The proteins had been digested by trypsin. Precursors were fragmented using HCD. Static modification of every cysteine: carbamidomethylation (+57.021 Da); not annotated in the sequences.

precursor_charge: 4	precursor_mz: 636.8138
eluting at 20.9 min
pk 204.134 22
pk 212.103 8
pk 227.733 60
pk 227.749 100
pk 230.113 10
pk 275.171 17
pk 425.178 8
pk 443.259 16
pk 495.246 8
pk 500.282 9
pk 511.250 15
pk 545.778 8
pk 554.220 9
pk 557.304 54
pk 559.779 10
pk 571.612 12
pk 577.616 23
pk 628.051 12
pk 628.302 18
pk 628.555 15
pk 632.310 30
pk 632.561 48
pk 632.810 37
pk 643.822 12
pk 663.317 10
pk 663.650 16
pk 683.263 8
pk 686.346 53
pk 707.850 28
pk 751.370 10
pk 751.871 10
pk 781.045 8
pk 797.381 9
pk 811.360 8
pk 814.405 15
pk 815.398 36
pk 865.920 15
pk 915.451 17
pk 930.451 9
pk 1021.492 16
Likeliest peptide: TEGHEEKPLPPAQSQTQEGGPAAGK (confidence 0.99)
PTMs: none
Chemical formula: C107H170N32O40
Mass error: +0.3 ppm
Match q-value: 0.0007
Precursor neutral mass: 2543.226 Da
Peak labels:
mz,ion
204.134,y2
212.103,int GGP
230.113,int QT
275.171,y3
425.178,b4
443.259,y5
500.282,y6
511.250,b9^2
554.220,b5
557.304,y7
559.779,b10^2
577.616,b16^3
632.310,p-H2O^4
632.561,p-NH3^4
632.810,p-NH3^4 13C
643.822,b12^2
663.317,b18^3
663.650,b18^3 13C
683.263,b6
686.346,y8
707.850,b13^2
751.370,b14^2
751.871,b14^2 13C
781.045,b23^3
797.381,y9-NH3
811.360,b7
814.405,y9
815.398,b15^2
865.920,b16^2
915.451,y10
1021.492,b9